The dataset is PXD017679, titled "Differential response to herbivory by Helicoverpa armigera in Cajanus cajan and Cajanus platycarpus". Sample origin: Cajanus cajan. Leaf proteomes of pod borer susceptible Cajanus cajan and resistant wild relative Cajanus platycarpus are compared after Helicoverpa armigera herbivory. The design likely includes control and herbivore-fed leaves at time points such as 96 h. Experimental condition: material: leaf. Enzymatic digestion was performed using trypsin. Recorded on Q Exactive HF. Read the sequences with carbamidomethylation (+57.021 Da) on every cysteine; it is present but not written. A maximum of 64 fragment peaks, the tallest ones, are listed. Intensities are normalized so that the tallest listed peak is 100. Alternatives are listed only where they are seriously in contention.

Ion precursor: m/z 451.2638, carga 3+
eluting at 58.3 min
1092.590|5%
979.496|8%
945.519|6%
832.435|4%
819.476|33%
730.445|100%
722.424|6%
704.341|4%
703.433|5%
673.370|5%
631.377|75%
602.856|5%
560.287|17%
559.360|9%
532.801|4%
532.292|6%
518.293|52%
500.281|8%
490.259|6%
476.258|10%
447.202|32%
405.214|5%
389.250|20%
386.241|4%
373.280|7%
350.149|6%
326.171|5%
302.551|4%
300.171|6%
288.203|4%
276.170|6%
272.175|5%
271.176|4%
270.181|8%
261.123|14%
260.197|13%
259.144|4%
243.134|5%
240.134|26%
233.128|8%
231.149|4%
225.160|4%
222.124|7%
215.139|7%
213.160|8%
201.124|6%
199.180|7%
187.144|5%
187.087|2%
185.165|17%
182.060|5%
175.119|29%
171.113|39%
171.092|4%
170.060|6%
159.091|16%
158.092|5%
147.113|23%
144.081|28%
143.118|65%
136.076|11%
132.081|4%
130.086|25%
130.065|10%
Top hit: FKEKPYWILK
ID confidence: firm
Modifications: none
Elemental formula: C69H102N14O14
Matched intensity: 27%
Bond coverage: 9 of 9
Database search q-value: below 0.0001
Taxon: Cajanus cajan
Residues the ladder does not order: none
Ion assignments:
1092.590|5% "b8"
979.496|8% "b7"
945.519|6% "n/a"
832.435|4% "n/a"
819.476|33% "y6"
730.445|100% "n/a"
722.424|6% "y5"
704.341|4% "n/a"
703.433|5% "n/a"
673.370|5% "int. PYWIL"
631.377|75% "n/a"
602.856|5% "y9²⁺"
560.287|17% "int. PYWI"
559.360|9% "y4"
532.801|4% "n/a"
532.292|6% "n/a"
518.293|52% "n/a"
500.281|8% "n/a"
490.259|6% "b7²⁺"
476.258|10% "n/a"
447.202|32% "int. PYW"
405.214|5% "b3"
389.250|20% "n/a"
386.241|4% "int. KEK"
373.280|7% "y3"
350.149|6% "n/a"
326.171|5% "n/a"
302.551|4% "n/a"
300.171|6% "n/a"
288.203|4% "n/a"
276.170|6% "b2"
272.175|5% "n/a"
271.176|4% "n/a"
270.181|8% "n/a"
261.123|14% "n/a"
260.197|13% "y2"
259.144|4% "b2-NH3"
243.134|5% "n/a"
240.134|26% "n/a"
233.128|8% "n/a"
231.149|4% "n/a"
225.160|4% "n/a"
222.124|7% "n/a"
215.139|7% "n/a"
213.160|8% "n/a"
201.124|6% "n/a"
199.180|7% "n/a"
187.144|5% "y3²⁺"
187.087|2% "n/a"
185.165|17% "n/a"
182.060|5% "n/a"
175.119|29% "n/a"
171.113|39% "n/a"
171.092|4% "n/a"
170.060|6% "n/a"
159.091|16% "W immonium"
158.092|5% "n/a"
147.113|23% "y1"
144.081|28% "n/a"
143.118|65% "n/a"
136.076|11% "Y immonium"
132.081|4% "n/a"
130.086|25% "y1-NH3"
130.065|10% "n/a"